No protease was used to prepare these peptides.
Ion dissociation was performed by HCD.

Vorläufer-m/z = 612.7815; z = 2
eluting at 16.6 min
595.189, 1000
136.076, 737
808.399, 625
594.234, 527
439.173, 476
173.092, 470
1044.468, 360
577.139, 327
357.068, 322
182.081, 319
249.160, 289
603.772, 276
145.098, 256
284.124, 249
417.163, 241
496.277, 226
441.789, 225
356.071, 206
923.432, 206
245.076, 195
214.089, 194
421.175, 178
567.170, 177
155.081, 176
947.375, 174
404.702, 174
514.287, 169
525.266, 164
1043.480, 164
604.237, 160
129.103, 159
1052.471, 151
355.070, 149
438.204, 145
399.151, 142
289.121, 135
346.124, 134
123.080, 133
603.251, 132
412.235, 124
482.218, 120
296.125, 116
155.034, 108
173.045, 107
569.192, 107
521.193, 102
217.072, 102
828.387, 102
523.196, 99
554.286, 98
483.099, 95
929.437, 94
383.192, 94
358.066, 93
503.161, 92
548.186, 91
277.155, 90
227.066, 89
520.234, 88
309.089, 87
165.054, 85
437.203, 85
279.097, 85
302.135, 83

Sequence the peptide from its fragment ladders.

Precursor: m/z 612.7815; charge: 2+; neutral mass: 1223.548 Da.

y ladder, starting at 19.018 for water plus a proton, read from the C-terminus:
y1 182.081: +163.063 = Y
y2 296.125: +114.044 = N
y4 525.266: +229.141 = a gap that may be K + T (this step gives no order)
y6 808.399: +283.133 = a gap that may be P + W (this step gives no order)
y7 923.432: +115.033 = D
y8 1052.471: +129.039 = E
The last y ion falls 172.08 short of MH+, which corresponds to a gap that may be A + T (this step gives no order)

The b ions, taken from the N-terminus, build up from a proton (1.007):
b2 173.092: +172.085 = a gap that may be A + T (this step gives no order)
b3 302.135: +129.043 = E
b4 417.163: +115.028 = D
b? 828.387: +411.224 = a stretch that the mass alone does not identify
b? 929.437: +101.050 = T
b? 1043.480: +114.043 = N
Spacing between the final b ion and MH+ minus water: 163.07 = Y

b 828.387 plus y 525.266 differs from the neutral mass plus two protons by 128.09 = K

Reading, N- to C-terminus: [172.085 Da]ED[283.133 Da]KTNY (unresolved stretches are given as masses).

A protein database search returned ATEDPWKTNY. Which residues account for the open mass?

- AT: calculated 172.085, observed 172.085
- PW: calculated 283.132, observed 283.133
Total: 1223.546 Da calculated, 1223.548 Da from the precursor.

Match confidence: 0.99
Annotation:
y1	182.081
y2	296.125
y4	525.266
y6	808.399
y6(2+)	404.702
y7	923.432
y8	1052.471
b2	173.092
b3	302.135
b4	417.163
b7	828.387
b8	929.437
b9	1043.480
y2-NH3	279.097
b2-H2O	155.081
b3-H2O	284.124
b4-H2O	399.151
a2	145.098
p-H2O(2+)	603.772
TED internal	346.124
PWK internal	412.235
imm(Y)	136.076